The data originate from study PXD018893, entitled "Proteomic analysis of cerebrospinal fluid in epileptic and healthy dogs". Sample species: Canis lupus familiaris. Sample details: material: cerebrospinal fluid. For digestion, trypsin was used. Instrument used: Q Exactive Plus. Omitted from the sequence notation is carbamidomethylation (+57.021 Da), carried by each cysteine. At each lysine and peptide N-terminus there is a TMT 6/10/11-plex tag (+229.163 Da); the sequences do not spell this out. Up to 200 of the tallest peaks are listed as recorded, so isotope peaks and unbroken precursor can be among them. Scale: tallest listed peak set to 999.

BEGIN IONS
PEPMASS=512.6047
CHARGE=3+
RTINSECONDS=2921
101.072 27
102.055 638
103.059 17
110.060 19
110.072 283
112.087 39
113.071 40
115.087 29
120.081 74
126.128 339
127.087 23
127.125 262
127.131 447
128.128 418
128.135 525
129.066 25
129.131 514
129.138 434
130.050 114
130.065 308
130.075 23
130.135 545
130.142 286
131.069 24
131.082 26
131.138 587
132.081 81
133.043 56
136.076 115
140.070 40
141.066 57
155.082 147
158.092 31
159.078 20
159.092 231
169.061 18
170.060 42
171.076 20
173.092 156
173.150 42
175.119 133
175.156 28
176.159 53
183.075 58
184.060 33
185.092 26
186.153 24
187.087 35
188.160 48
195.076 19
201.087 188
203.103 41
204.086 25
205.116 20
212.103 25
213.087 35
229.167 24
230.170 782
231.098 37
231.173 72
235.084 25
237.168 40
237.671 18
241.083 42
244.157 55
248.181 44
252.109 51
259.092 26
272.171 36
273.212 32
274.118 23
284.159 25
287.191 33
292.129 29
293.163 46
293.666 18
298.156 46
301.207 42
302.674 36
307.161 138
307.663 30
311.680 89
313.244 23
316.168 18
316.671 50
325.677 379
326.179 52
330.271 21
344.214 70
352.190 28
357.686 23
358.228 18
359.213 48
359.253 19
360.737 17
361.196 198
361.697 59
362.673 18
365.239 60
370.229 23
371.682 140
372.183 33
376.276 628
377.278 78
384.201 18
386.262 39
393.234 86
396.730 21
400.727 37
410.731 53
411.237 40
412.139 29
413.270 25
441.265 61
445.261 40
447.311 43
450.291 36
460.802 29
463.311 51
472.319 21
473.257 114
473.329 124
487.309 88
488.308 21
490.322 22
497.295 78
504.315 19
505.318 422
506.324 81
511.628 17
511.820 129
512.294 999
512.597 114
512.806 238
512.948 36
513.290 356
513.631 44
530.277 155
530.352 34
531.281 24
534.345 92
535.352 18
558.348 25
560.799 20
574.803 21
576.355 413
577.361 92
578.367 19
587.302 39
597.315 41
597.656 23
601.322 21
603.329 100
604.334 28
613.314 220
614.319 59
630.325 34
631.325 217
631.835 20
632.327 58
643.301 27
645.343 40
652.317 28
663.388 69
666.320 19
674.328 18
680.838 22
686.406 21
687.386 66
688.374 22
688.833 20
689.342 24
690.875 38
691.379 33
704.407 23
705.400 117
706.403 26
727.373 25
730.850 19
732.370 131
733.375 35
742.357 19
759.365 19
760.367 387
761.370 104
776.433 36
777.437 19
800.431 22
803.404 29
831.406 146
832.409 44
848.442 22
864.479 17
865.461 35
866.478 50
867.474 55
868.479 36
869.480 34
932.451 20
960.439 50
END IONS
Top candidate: GGEGTEAEAEK
Posterior probability: 99%
PTMs: only the fixed ones
Chemical formula: C58[13C]8H108N14[15N]2O25
Calculated mass: 1534.7881 Da
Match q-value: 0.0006
Source protein: Metallothionein (MT-III, A0A8C0M654)
Precursor neutral mass: 1534.792 Da
Order not fixed by the main ion series: none
Matched peaks:
102.055 → immonium E
103.059 → immonium E iso1
126.128 → reporter
127.125 → reporter
127.131 → reporter
128.128 → reporter
128.135 → reporter
129.131 → reporter
129.138 → reporter
130.135 → reporter
130.142 → reporter
131.138 → reporter
230.170 → tag ion
231.173 → tag ion iso1
244.157 → y2-H2O++
287.191 → b1
344.214 → b2
359.253 → y1-NH3
376.276 → y1
377.278 → y1 iso1
445.261 → a3
473.257 → b3
487.309 → y2-H2O
488.308 → y2-H2O iso1
505.318 → y2
506.324 → y2 iso1
530.277 → b4
531.281 → b4 iso1
558.348 → y3-H2O
576.355 → y3
577.361 → y3 iso1
578.367 → y3 iso2
603.329 → a5
604.334 → a5 iso1
613.314 → b5-H2O
614.319 → b5-H2O iso1
631.325 → b5
632.327 → b5 iso1
687.386 → y4-H2O
688.374 → y4-NH3
705.400 → y4
706.403 → y4 iso1
732.370 → a6
733.375 → a6 iso1
742.357 → b6-H2O
760.367 → b6
761.370 → b6 iso1
776.433 → y5
777.437 → y5 iso1
831.406 → b7
832.409 → b7 iso1
932.451 → a8
960.439 → b8